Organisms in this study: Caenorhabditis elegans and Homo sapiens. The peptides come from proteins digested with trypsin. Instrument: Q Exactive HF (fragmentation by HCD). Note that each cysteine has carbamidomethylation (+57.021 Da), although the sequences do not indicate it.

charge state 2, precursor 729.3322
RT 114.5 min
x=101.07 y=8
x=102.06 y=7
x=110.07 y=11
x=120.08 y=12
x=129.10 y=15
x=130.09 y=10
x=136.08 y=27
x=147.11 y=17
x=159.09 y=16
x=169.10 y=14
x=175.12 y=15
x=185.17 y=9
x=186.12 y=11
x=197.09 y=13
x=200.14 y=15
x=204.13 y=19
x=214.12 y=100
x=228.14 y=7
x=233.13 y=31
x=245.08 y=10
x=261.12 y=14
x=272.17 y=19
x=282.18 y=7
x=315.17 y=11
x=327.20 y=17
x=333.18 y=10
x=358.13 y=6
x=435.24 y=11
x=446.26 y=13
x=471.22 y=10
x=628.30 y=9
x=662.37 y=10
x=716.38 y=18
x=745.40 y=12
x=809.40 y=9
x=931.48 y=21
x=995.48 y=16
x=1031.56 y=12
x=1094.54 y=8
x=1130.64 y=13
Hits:
- SDPYWM(ox)NLYPR - firm
Elemental formula: C67H92N16O19S
Mass error: +3.6 ppm
Bond coverage: 7 of 10
Source protein: SHSP domain-containing protein (hsp-43, B0M0L8)
Position in protein: 81-91
Observed mass: 1456.650 Da
Residues the ladder does not order: S1-D2, P3-Y4, N7-L8
Fragment annotation: 136.08 Y immonium, 159.09 W immonium, 175.12 y1+, 272.17 y2+, 435.24 y3+, 628.30 y9++, 662.37 y5+, 745.40 y6-CH4SO+, 809.40 y6+, 931.48 y7-CH4SO+, 995.48 y7+, 1094.54 y8-CH4SO+